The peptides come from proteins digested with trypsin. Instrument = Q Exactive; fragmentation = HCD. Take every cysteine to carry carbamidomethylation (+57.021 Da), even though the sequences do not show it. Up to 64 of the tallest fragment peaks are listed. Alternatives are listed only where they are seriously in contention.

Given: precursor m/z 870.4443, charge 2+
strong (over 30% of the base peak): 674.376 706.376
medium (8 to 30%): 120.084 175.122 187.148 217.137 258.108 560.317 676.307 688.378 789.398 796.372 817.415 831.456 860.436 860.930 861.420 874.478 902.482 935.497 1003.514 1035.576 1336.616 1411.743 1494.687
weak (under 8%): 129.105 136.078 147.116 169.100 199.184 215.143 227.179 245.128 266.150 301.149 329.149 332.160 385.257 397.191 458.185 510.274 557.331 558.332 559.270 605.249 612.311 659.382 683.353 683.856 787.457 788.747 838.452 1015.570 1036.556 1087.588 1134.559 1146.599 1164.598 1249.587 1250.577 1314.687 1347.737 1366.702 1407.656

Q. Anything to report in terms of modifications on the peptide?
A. Yes. What should be reported: oxidation on M15.

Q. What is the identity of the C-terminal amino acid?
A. R = arginine.

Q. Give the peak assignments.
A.
mz,ion
175.122,y1 +R
676.307,y5
789.398,y6 +L
902.482,y7 +L
1015.570,y8 +I
1146.599,y9 +M
1314.687,y11 +PA
1411.743,y12 +P
706.376,y12 2+
258.108,b3 +AEG
329.149,b4 +A
612.311,y5-CH4SO
674.376,y12-CH4SO 2+
301.149,a4
838.452,parent-CH4SO 2+
266.150,internal APP
397.191,internal PPAM
510.274,internal PPAMI

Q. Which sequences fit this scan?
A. AEGAPPAMILLPEQM[+15.9949]R - 99%

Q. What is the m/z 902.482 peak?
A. For m/z 902.482, the assignment is y7: the last 7 residues (LLPEQMR), charge 1+.

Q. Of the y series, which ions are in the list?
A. y1, y5, y6, y7, y8, y9, y11 and y12.

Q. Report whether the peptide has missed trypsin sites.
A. None.

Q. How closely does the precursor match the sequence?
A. The deviation from the calculated m/z of 870.4446 is -0.3 ppm.